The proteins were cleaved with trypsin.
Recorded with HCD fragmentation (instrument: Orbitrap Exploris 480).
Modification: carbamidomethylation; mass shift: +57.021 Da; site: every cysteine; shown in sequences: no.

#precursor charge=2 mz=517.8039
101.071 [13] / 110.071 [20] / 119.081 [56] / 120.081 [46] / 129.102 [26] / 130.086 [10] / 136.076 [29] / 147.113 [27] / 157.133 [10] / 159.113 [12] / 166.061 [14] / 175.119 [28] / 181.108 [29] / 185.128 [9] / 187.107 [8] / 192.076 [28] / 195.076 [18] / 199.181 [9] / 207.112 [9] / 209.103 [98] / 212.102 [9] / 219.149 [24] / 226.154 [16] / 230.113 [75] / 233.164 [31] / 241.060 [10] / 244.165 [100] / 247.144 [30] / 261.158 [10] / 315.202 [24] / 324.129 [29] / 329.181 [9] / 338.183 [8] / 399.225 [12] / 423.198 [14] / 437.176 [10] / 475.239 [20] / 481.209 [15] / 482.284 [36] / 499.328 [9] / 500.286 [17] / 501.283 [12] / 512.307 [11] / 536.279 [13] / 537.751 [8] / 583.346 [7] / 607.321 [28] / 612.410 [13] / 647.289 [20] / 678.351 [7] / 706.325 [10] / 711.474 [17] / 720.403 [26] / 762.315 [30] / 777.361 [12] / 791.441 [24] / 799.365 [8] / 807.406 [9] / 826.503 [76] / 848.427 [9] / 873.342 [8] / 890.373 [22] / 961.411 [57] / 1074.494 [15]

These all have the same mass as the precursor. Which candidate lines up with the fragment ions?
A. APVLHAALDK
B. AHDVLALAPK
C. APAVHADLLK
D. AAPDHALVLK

Answer: B
The b and y ion matches total 2 for A, 15 for B, 2 for C and 2 for D.

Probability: 99%
Peak labels:
- y2+, 244.165
- b2+, 209.103
- y8+, 826.503
- y9++, 482.284
- a2+, 181.108
- b3+, 324.129
- b6+, 607.321
- y1+, 147.113
- b7+, 720.403
- y1-H2O+, 129.102
- b8+, 791.441
- y3+, 315.202
- imm H, 110.071
- y7+, 711.474
- y2-H2O+, 226.154
- b4+, 423.198
- b5+, 536.279
- y6+, 612.410
- int(DVLA), 399.225
- y1-NH3+, 130.086
- int(LA-CO), 157.133
- y5+, 499.328
- int(LA), 185.128
Probably mixed in: TQVFIAQDGDHYR (3+, m/z 517.25): y1+ 175.119, b2+ 230.113, b3+ 329.181, y2+ 338.183, y3+ 475.239, y5+ 647.289, y6+ 762.315, y7+ 890.373, y8+ 961.411, y9+ 1074.494